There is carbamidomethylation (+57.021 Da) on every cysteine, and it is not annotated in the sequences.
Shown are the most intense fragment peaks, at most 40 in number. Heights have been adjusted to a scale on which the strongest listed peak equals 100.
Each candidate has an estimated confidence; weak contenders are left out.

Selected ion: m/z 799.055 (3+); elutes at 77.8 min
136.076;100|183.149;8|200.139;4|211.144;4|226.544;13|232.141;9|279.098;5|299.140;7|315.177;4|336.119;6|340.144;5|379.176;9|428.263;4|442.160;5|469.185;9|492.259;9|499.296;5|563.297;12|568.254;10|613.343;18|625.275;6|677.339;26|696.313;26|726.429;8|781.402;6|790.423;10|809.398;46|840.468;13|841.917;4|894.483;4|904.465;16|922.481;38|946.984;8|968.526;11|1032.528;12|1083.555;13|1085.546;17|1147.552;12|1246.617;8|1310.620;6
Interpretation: MAHEVGALLYYDGANLNAIM[Oxidation]GR, very strong, 99%
Intensity explained: 92%; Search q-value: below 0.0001; Protein match: Probable glycine dehydrogenase (decarboxylating) subunit 2 (gcvPB, H9UCE6)
Identified fragments: 136.08 [immonium Y]; 232.14 [y2+]; 279.10 [internal YD]; 315.18 [y3-CH4SO+]; 336.12 [internal YDG]; 340.14 [b3+]; 379.18 [y3+]; 428.26 [y4-CH4SO+]; 442.16 [internal YYD]; 469.19 [b4+]; 492.26 [y4+]; 499.30 [y5-CH4SO+]; 563.30 [y5+]; 568.25 [b5+]; 613.34 [y6-CH4SO+]; 625.28 [b6+]; 677.34 [y6+]; 696.31 [b7+]; 726.43 [y7-CH4SO+]; 781.40 [a8+]; 790.42 [y7+]; 809.40 [b8+]; 840.47 [y8-CH4SO+]; 841.92 [y15-NH3++]; 894.48 [a9+]; 904.47 [y8+]; 922.48 [b9+]; 968.53 [y10-CH4SO+]; 1032.53 [y10+]; 1083.56 [y11-CH4SO+]; 1085.55 [b10+]; 1147.55 [y11+]; 1246.62 [y12-CH4SO+]; 1310.62 [y12+]

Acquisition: In terms of species, the sample is from Fervidobacterium pennivorans DSM 9078. The sample: strain: DSM 9078; genome: CP003260. Proteins were subjected to digestion with trypsin. MS instrument: Orbitrap Exploris 480.